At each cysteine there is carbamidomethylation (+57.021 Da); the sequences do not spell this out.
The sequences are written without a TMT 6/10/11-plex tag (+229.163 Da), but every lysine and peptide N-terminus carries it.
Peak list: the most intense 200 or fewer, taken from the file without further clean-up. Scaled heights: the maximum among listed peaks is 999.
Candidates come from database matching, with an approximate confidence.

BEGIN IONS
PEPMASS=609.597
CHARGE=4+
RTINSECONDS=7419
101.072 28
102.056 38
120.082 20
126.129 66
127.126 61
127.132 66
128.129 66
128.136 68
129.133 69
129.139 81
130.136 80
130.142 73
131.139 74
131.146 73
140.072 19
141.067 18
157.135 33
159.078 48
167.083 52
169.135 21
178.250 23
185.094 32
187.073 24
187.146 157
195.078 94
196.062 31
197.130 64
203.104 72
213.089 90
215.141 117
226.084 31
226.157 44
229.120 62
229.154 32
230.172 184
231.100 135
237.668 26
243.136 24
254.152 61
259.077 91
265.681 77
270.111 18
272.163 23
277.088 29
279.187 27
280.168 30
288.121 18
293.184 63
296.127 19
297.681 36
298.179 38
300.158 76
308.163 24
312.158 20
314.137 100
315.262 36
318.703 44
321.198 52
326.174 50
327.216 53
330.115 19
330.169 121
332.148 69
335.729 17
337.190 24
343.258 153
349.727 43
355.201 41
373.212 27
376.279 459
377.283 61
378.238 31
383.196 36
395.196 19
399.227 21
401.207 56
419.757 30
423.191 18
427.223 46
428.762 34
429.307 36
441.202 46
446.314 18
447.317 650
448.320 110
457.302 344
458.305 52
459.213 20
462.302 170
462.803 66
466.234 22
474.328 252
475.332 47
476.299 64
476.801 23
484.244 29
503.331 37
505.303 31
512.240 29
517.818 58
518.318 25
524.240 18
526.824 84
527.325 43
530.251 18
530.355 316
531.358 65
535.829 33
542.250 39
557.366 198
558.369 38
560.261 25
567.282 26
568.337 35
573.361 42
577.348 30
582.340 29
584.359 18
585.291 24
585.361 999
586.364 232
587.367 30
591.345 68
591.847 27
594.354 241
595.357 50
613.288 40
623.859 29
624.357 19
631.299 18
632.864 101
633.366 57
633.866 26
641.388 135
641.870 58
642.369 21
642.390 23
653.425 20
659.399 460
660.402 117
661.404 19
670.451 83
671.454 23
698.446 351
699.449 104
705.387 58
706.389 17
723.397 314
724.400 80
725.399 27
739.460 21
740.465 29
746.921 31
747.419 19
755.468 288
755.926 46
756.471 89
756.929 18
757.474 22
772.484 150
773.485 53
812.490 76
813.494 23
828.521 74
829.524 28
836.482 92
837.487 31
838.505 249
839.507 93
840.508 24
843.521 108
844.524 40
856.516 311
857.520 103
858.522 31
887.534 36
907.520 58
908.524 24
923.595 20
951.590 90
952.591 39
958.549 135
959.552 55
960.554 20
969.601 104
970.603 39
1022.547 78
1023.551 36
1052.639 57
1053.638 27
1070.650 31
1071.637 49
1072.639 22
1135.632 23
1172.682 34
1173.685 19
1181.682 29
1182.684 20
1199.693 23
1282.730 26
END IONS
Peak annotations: 376.279: y(1) +K | 447.317: y(2) +A | 594.354: y(3) +M(ox) | 297.681: y(3)^2+ | 723.397: y(4) +E | 836.482: y(5) +I | 907.520: y(6) +A | 1022.547: y(7) +D | 1135.632: y(8) +L | 343.258: b(1) +L | 457.302: b(2) +N | 585.361: b(3) +Q | 698.446: b(4) +I | 755.468: b(5) +G | 856.516: b(6) +T | 969.601: b(7) +L | 1070.650: b(8) +T | 1199.693: b(9) +E | 530.355: y(3)-64 | 265.681: y(3)-64^2+ | 659.399: y(4)-64 | 705.387: y(4)-18 | 772.484: y(5)-64 | 843.521: y(6)-64 | 958.549: y(7)-64 | 1071.637: y(8)-64 | 1172.682: y(9)-64 | 568.337: b(3)-17 | 838.505: b(6)-18 | 951.590: b(7)-18 | 1052.639: b(8)-18 | 1181.682: b(9)-18 | 1282.730: b(10)-18 | 315.262: a(1) | 429.307: a(2) | 557.366: a(3) | 670.451: a(4) | 828.521: a(6) | 141.067: internal GT-18 | 159.078: internal GT | 187.073: internal DA | 187.146: internal TL-28 | 197.130: internal TL-18 | 203.104: internal TE-28 | 213.089: internal TE-18 | 215.141: internal TL | 229.120: internal LD | 231.100: internal TE | 243.136: internal IE | 254.152: internal IGT-18 | 259.077: internal EM(ox)-18 | 272.163: internal IGT | 277.088: internal EM(ox) | 300.158: internal LDA | 312.158: internal TLD-18 | 314.137: internal TET-18 | 330.169: internal TLD | 332.148: internal TET | 373.212: internal GTLT | 401.207: internal TLDA | 459.213: internal ETLD | 101.072: Imm-Q | 102.056: Imm-E | 230.172: whole tag | 126.129: tag reporter | 127.126: tag reporter | 127.132: tag reporter | 128.129: tag reporter | 128.136: tag reporter | 129.133: tag reporter | 129.139: tag reporter | 130.136: tag reporter | 130.142: tag reporter | 131.139: tag reporter | 131.146: tag reporter | 377.283: y(1) isotope | 448.320: y(2) isotope | 458.305: b(2) isotope | 531.358: y(3)-64 isotope | 558.369: a(3) isotope | 586.364: b(3) isotope | 587.367: b(3) 2nd isotope | 595.357: y(3) isotope | 660.402: y(4)-64 isotope | 661.404: y(4)-64 2nd isotope | 671.454: a(4) isotope | 699.449: b(4) isotope | 706.389: y(4)-18 isotope | 724.400: y(4) isotope | 725.399: y(4) 2nd isotope | 756.471: b(5) isotope | 757.474: b(5) 2nd isotope | 773.485: y(5)-64 isotope | 829.524: a(6) isotope | 837.487: y(5) isotope | 839.507: b(6)-18 isotope | 840.508: b(6)-18 2nd isotope | 844.524: y(6)-64 isotope | 857.520: b(6) isotope | 858.522: b(6) 2nd isotope | 908.524: y(6) isotope | 952.591: b(7)-18 isotope | 959.552: y(7)-64 isotope | 960.554: y(7)-64 2nd isotope | 970.603: b(7) isotope | 1023.551: y(7) isotope | 1053.638: b(8)-18 isotope | 1072.639: y(8)-64 isotope | 1173.685: y(9)-64 isotope | 1182.684: b(9)-18 isotope
Match: LNQIGTLTETLDAIEM(ox)AK 0.99
Modified residues: oxidation on M16; Formula: C100[13C]8H185N23[15N]2O35S; Monoisotopic mass: 2434.3395 Da; Matched intensity: 76%; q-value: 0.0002; Protein: Enolase 2 (eno2, Q24MW5); Species: Desulfitobacterium hafniense; Precursor neutral mass: 2434.359 Da; Stretches of unproven order: none

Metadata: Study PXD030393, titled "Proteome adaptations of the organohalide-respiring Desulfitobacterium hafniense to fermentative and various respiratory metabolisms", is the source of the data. This sample is of Desulfitobacterium hafniense DCB-2 origin. Conditions of this sample: strain: DCB-2; material: cells; extract: OFF-Gel peptide fraction; fraction: 01. Protease for the digest: trypsin. Spectra were recorded on Orbitrap Fusion Lumos using HCD fragmentation.